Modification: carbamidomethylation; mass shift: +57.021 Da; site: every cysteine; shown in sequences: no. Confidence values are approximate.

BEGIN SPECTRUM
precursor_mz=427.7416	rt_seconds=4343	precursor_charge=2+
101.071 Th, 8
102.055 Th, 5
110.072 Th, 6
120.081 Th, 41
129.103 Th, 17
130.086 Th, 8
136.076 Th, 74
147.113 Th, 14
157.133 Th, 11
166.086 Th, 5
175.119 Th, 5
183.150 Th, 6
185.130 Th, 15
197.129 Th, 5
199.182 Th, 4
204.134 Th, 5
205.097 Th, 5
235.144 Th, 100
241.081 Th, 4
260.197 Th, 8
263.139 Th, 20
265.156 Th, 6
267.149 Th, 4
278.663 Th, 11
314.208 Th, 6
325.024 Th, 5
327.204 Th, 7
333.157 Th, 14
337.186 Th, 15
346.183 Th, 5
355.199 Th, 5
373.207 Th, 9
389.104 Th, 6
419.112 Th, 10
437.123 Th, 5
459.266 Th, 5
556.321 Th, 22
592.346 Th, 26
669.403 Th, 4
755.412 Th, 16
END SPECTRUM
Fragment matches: 101.07 (imm(Q)), 120.08 (imm(F)), 129.10 (y(1)-H2O), 130.09 (y(1)-NH3), 136.08 (imm(Y)), 147.11 (y(1)), 205.10 (int GF), 235.14 (a(2)), 260.20 (y(2)), 263.14 (b(2)), 333.16 (int GFQ), 592.35 (y(5)), 755.41 (y(6))
Likeliest peptide: VYGFQLK (high)
Mods: none
Formula: C42H63N9O10
Error: -1.3 ppm
Intensity explained: 64%
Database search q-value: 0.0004
Neutral mass: 853.469 Da
Order not shown by the fragments: G3-Q5

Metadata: Digestion enzyme: trypsin. Fragmentation by HCD.